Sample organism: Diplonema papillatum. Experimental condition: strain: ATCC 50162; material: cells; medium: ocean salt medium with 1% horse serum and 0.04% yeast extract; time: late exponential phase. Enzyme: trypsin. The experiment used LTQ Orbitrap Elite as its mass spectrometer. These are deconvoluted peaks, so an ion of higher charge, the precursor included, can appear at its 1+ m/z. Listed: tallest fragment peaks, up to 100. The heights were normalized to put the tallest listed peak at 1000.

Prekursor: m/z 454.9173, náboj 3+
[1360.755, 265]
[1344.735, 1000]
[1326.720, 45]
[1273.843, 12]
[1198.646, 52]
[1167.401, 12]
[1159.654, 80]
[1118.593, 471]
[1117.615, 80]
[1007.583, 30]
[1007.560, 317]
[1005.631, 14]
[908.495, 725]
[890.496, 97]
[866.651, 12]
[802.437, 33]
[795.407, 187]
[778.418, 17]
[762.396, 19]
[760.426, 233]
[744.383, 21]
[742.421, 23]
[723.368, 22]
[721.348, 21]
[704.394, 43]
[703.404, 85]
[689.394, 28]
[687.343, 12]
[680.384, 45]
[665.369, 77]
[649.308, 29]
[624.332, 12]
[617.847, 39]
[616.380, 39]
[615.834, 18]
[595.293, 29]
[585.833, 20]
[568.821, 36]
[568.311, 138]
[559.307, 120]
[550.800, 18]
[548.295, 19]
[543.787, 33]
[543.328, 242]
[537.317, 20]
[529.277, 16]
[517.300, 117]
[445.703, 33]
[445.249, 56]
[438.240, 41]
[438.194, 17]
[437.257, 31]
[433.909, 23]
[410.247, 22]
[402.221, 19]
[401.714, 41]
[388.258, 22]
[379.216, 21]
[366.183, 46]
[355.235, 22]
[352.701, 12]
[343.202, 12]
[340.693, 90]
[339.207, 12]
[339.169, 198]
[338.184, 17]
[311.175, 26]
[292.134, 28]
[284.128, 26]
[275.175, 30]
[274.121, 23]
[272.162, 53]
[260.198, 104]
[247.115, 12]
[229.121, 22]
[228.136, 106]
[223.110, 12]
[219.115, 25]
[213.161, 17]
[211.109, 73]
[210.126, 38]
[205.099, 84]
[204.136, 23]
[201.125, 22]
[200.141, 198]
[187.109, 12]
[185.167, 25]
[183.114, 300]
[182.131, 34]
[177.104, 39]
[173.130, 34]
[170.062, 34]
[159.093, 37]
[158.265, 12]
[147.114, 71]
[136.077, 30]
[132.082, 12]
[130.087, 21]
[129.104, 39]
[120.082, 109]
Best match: QVQVLDHPGELK - near certain, 99%
Mods: none
Formula: C60H99N17O19
Precursor mass error: -0.2 ppm
Matched intensity: 46%
Source protein: Elongation factor 1 alpha-like protein (C1K9U9)
Location: 353-364
Cleavage: one end was not made by the enzyme
Order not fixed by the main ion series: P8-E10
Peaks accounted for: y1 +K (147.114) | y2 +L (260.198) | y5^2+ +PGE (272.162) | y6 +H (680.384) | y6^2+ (340.693) | y7 +D (795.407) | y8 +L (908.495) | y9 +V (1007.560) | y10^2+ +Q (568.311) | y11^2+ +V (617.847) | b2 +QV (228.136) | y1-H2O (129.104) | y1-NH3 (130.087) | y10-H2O (1117.615) | y10-NH3 (1118.593) | y10-H2O^2+ (559.307) | b2-H2O (210.126) | b2-NH3 (211.109) | b3-H2O (338.184) | b3-NH3 (339.169) | b4-H2O (437.257) | b4-NH3 (438.240) | b6-H2O (665.369) | b7-H2O^2+ (401.714) | a2 (200.141) | internal-VL-CO (185.167) | internal-LD-CO (201.125) | internal-VL (213.161) | internal-LD (229.121) | internal-PGE (284.128)